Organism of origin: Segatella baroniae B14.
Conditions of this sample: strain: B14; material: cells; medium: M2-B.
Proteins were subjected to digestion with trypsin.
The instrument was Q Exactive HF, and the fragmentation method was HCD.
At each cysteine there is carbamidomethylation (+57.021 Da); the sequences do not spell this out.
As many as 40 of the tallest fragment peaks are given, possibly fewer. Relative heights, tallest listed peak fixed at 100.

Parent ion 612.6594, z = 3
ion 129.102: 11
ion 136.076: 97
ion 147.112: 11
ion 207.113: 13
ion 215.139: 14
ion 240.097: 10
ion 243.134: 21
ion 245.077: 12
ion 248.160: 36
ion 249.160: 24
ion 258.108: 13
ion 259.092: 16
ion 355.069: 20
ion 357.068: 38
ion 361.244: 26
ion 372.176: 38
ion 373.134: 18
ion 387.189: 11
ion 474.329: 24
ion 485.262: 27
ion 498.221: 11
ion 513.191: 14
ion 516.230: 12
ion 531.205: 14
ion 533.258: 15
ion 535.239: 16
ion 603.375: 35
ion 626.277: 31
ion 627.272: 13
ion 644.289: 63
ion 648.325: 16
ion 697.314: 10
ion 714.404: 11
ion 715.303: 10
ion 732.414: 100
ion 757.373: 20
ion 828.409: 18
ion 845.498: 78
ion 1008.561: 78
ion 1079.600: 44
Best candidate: LSADEQIAYLEELITK, probability 0.99
Modified residues: none; Formula: C82H134N18O29; Calculated monoisotopic mass: 1834.9564 Da; Precursor error: -0.0 ppm; Share of listed intensity explained: 83%; Taxon: Segatella baroniae; Residues whose order the peaks leave open: L1-D4
Assigned peaks: y1 = 147.112; y2 = 248.160; y3 = 361.244; y4 = 474.329; y5 = 603.375; y6 = 732.414; y7 = 845.498; y8 = 1008.561; y9 = 1079.600; b4 = 387.189; b5 = 516.230; b6 = 644.289; b7 = 757.373; b8 = 828.409; y1-H2O = 129.102; y6-H2O = 714.404; b5-H2O = 498.221; b6-H2O = 626.277; int(IT) = 215.139; int(EQ-H2O) = 240.097; int(LE) = 243.134; int(DE) = 245.077; int(EQ) = 258.108; int(EE) = 259.092; int(LEE) = 372.176; int(DEQ) = 373.134; int(LEEL) = 485.262; int(YLEE) = 535.239; immonium Y = 136.076